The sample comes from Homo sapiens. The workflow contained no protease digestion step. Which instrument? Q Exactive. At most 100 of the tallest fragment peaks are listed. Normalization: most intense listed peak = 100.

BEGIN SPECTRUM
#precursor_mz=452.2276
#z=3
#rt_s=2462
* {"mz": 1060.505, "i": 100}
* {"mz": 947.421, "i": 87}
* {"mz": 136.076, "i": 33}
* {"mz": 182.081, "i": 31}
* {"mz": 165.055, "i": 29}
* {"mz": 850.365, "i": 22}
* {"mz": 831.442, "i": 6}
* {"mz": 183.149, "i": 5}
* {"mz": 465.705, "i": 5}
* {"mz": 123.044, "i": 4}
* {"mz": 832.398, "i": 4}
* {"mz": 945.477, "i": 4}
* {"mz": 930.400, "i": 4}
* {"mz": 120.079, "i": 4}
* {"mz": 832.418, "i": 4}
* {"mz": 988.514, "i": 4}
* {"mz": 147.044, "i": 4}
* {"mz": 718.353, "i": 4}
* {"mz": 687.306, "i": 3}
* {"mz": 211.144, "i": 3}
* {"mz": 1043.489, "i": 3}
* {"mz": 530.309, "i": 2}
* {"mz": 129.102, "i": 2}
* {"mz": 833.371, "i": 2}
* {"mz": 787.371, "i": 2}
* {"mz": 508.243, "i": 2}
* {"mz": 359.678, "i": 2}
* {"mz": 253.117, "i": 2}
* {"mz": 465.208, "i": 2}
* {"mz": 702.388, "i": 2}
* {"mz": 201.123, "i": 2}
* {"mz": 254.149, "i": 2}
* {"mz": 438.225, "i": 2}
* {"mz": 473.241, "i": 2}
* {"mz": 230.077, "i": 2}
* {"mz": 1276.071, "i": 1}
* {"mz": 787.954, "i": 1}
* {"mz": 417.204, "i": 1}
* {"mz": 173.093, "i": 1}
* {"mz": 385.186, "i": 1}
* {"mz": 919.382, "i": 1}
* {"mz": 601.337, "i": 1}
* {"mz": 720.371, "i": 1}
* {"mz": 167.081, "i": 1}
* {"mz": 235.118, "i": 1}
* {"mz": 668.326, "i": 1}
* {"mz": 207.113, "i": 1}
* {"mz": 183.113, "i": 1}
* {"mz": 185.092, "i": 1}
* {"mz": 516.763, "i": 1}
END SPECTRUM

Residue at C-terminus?
Tyrosine, Y.

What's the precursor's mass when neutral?
A neutral mass of 1353.661 Da follows from (m/z − 1.00728) × 3.

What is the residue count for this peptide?
The peptide has 11 residues.

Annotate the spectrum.
  1060.505 b9
  136.076 imm. Y
  182.081 y1
  831.442 b7
  183.149 a2
  945.477 b8
  718.353 PYRATE internal
  211.144 b2
  1043.489 b9-NH3
  530.309 b4
  702.388 b6
  473.241 b8^2
  230.077 ND internal
  173.093 AT internal
  601.337 b5

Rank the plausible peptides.
1. LPYRATENDIY (prob. 99%)

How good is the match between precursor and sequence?
Calc. m/z 452.2261, error +3.3 ppm.

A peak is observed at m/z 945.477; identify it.
At m/z 945.477: b8, corresponding to the first 8 residues (LPYRATEN), charge 1+.

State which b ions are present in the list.
b2, b4, b5, b6, b7, b8 and b9.